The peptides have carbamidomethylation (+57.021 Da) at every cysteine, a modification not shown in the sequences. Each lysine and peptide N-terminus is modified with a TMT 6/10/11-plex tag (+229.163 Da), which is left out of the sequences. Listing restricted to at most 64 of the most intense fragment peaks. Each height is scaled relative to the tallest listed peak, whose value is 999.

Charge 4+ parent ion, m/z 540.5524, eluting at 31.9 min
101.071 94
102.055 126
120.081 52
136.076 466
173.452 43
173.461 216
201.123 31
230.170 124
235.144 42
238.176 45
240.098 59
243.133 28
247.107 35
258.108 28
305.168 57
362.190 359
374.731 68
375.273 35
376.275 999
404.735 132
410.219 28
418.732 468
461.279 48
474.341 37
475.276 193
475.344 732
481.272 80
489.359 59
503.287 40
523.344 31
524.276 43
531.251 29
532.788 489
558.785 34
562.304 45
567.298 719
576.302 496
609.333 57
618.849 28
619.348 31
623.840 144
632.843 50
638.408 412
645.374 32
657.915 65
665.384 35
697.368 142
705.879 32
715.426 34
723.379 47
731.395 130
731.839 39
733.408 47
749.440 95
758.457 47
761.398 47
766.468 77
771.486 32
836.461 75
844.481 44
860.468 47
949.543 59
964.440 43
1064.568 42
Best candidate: NHQNLLDSLEQYVK
Probability correct: 0.99
PTMs: only the fixed ones | Share of listed intensity explained: 81% | Bond coverage: 12 of 13 | Source protein: Ubiquitin carboxyl-terminal hydrolase 9X (USP9X, Q93008) | Protein positions: 1746-1759 | Taxon: Homo sapiens | Measured neutral mass: 2158.180 Da
Explained peaks:
101.071 94 imm Q
102.055 126 imm E
120.081 52 unassigned
136.076 466 imm Y
173.452 43 unassigned
173.461 216 unassigned
201.123 31 int. SL
230.170 124 intact tag
235.144 42 unassigned
238.176 45 y2^2
240.098 59 int. EQ-H2O
243.133 28 int. LE
247.107 35 unassigned
258.108 28 int. EQ
305.168 57 b3^2
362.190 359 b4^2
374.731 68 unassigned
375.273 35 unassigned
376.275 999 y1
404.735 132 unassigned
410.219 28 b5-NH3^2
418.732 468 b5^2
461.279 48 unassigned
474.341 37 unassigned
475.276 193 b6^2
475.344 732 y2
481.272 80 b2
489.359 59 unassigned
503.287 40 unassigned
523.344 31 unassigned
524.276 43 b7-NH3^2
531.251 29 unassigned
532.788 489 b7^2
558.785 34 unassigned
562.304 45 unassigned
567.298 719 b8-H2O^2
576.302 496 b8^2
609.333 57 b3
618.849 28 unassigned
619.348 31 unassigned
623.840 144 b9-H2O^2
632.843 50 b9^2
638.408 412 y3
645.374 32 unassigned
657.915 65 unassigned
665.384 35 unassigned
697.368 142 b10^2
705.879 32 unassigned
715.426 34 unassigned
723.379 47 b4
731.395 130 unassigned
731.839 39 unassigned
733.408 47 unassigned
749.440 95 y4-NH3
758.457 47 unassigned
761.398 47 b11^2
766.468 77 y4
771.486 32 unassigned
836.461 75 b5
844.481 44 unassigned
860.468 47 unassigned
949.543 59 b6
964.440 43 unassigned
1064.568 42 b7

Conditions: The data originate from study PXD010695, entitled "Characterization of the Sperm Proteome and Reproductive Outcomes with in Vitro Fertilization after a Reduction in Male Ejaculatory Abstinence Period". Sample source (organism): Homo sapiens. Sample conditions: material: sperm from semen; clinical group: normal. enzyme=trypsin. The mass spectrometer used was Orbitrap Fusion, with HCD as the fragmentation method.